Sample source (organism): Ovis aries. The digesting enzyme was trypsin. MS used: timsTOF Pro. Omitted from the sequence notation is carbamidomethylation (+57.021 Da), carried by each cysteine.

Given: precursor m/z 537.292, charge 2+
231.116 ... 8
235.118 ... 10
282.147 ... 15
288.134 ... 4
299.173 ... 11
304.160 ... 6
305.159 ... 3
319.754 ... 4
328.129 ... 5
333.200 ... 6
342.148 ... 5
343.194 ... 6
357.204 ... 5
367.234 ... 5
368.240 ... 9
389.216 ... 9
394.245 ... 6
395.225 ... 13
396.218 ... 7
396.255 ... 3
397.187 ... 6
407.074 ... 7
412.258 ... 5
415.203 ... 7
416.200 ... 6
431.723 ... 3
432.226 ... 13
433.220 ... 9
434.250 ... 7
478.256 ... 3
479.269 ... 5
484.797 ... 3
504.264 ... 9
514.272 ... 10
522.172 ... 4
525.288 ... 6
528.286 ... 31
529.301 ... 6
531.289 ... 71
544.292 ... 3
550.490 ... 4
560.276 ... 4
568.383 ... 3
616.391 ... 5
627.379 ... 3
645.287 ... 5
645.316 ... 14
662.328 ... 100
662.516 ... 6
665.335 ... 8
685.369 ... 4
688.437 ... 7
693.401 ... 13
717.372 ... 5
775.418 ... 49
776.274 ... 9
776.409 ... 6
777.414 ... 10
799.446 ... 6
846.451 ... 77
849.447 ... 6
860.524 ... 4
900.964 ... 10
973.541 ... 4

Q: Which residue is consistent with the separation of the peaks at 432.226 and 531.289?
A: Peak-to-peak difference 99.063; matches valine (V), residue mass 99.068.

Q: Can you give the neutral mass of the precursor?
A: 1072.569 Da, from (m/z − 1.00728) × 2.

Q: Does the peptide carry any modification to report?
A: No modification to report.

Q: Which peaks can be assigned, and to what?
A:
304.160: y2
432.226: y3
531.289: y4
662.328: y5
775.418: y6
846.451: y7
299.173: b3
412.258: b4
514.272: y4-NH3
282.147: b3-NH3
394.245: b4-H2O
395.225: b4-NH3
525.288: b5-H2O
528.286: prec-H2O^2
231.116: internal MV

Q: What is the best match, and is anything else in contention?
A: QVALMVQER (secure, 99%)

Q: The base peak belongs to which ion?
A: The ion at m/z 662.328 is y5, corresponding to the last 5 residues (MVQER), charge 1+.

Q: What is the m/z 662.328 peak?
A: The signal at m/z 662.328 is annotated y5: the last 5 residues (MVQER), charge 1+.

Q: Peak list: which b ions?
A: b3 and b4.

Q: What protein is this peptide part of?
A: Aldehyde dehydrogenase 7 family member A1 (ALDH7A1, A0AC11AWD2), residues 281 to 289 (not unique: other genes encoding it, 1).